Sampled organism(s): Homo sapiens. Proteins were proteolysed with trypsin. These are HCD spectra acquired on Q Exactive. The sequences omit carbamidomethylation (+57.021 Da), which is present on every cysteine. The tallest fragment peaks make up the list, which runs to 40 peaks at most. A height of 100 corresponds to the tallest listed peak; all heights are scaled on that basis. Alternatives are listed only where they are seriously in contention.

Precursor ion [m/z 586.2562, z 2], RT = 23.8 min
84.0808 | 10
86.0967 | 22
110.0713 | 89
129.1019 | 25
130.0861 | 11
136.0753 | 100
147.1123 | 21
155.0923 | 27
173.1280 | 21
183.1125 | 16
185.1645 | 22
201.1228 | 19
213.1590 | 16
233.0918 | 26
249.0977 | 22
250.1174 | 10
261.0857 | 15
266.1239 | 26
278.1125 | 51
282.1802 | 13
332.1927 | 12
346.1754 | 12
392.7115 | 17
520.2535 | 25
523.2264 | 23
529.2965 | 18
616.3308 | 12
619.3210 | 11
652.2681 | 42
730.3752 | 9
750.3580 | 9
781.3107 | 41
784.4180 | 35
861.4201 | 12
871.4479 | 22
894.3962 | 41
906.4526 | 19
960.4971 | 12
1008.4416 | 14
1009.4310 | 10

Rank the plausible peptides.
YNLEESCTR
Certainty: near certain, 99%

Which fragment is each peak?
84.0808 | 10 unknown
86.0967 | 22 imm. L/I
110.0713 | 89 unknown
129.1019 | 25 unknown
130.0861 | 11 unknown
136.0753 | 100 imm. Y
147.1123 | 21 unknown
155.0923 | 27 unknown
173.1280 | 21 unknown
183.1125 | 16 unknown
185.1645 | 22 unknown
201.1228 | 19 unknown
213.1590 | 16 unknown
233.0918 | 26 unknown
249.0977 | 22 unknown
250.1174 | 10 a2
261.0857 | 15 b2-NH3
266.1239 | 26 unknown
278.1125 | 51 b2
282.1802 | 13 unknown
332.1927 | 12 unknown
346.1754 | 12 unknown
392.7115 | 17 unknown
520.2535 | 25 unknown
523.2264 | 23 y4
529.2965 | 18 unknown
616.3308 | 12 unknown
619.3210 | 11 unknown
652.2681 | 42 y5
730.3752 | 9 unknown
750.3580 | 9 unknown
781.3107 | 41 y6
784.4180 | 35 unknown
861.4201 | 12 unknown
871.4479 | 22 unknown
894.3962 | 41 y7
906.4526 | 19 unknown
960.4971 | 12 unknown
1008.4416 | 14 y8
1009.4310 | 10 unknown